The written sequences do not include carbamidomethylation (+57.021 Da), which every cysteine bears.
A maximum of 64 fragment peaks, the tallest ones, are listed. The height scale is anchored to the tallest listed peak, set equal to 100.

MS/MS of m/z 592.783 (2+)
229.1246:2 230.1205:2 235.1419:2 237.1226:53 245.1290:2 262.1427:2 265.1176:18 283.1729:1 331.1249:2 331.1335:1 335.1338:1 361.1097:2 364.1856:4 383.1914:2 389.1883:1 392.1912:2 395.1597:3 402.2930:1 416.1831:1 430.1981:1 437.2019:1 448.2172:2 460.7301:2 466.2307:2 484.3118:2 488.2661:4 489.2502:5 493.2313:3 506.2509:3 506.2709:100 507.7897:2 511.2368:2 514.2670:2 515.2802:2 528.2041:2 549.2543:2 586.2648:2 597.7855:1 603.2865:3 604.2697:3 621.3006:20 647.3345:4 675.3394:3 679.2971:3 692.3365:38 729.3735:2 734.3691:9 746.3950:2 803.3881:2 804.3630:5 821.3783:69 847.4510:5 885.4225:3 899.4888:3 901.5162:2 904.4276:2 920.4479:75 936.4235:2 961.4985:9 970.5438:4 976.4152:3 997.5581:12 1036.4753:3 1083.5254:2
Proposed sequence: TYVEADPFSR
Certainty: very strong
Calculated mass: 1183.5510 Da; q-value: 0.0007; From protein: DUF4136 domain-containing protein (CCNA_00124, A0A0H3C597); Position in protein: 98-107; Observed mass: 1183.551 Da
Matched peaks: 506.2709 y4, 621.3006 y5 +D, 692.3365 y6 +A, 821.3783 y7 +E, 920.4479 y8 +V, 460.7301 y8++, 1083.5254 y9 +Y, 265.1176 b2 +TY, 364.1856 b3 +V, 493.2313 b4 +E, 679.2971 b6 +AD, 245.1290 y2-NH3, 392.1912 y3-NH3, 488.2661 y4-H2O, 489.2502 y4-NH3, 603.2865 y5-H2O, 604.2697 y5-NH3, 804.3630 y7-NH3, 237.1226 a2

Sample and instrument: Material from Caulobacter vibrioides NA1000 was analysed. The sample: strain: NA1000; material: whole cells. The enzyme used for digestion was trypsin. Recorded on timsTOF Pro.